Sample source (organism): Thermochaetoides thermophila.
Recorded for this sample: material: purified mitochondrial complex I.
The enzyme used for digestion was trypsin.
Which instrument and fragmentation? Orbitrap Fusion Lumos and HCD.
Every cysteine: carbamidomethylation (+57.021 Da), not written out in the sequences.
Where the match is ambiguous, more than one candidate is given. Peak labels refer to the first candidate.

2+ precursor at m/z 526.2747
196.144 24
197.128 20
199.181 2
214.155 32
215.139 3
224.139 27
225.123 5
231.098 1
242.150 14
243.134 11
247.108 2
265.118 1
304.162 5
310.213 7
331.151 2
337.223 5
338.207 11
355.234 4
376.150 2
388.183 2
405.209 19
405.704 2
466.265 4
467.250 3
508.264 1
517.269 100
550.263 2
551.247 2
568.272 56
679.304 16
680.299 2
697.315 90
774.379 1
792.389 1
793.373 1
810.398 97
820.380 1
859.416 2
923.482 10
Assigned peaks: 304.162 is y2 +ER, 405.209 is y3 +T, 568.272 is y4 +Y, 697.315 is y5 +E, 810.398 is y6 +I, 405.704 is y6++, 923.482 is y7 +L, 242.150 is b2 +QL, 355.234 is b3 +I, 388.183 is y3-NH3, 550.263 is y4-H2O, 551.247 is y4-NH3, 679.304 is y5-H2O, 792.389 is y6-H2O, 793.373 is y6-NH3, 224.139 is b2-H2O, 225.123 is b2-NH3, 337.223 is b3-H2O, 338.207 is b3-NH3, 466.265 is b4-H2O, 467.250 is b4-NH3, 859.416 is b7-H2O, 214.155 is a2, 517.269 is p-H2O++, 215.139 is internal IE-CO, 231.098 is internal TE, 243.134 is internal IE, 247.108 is internal YT-H2O, 265.118 is internal YT
Peptide: QLIEYTER
Estimated confidence: 99%
Other candidates: -
Modifications: none
Bond coverage: 6 of 7
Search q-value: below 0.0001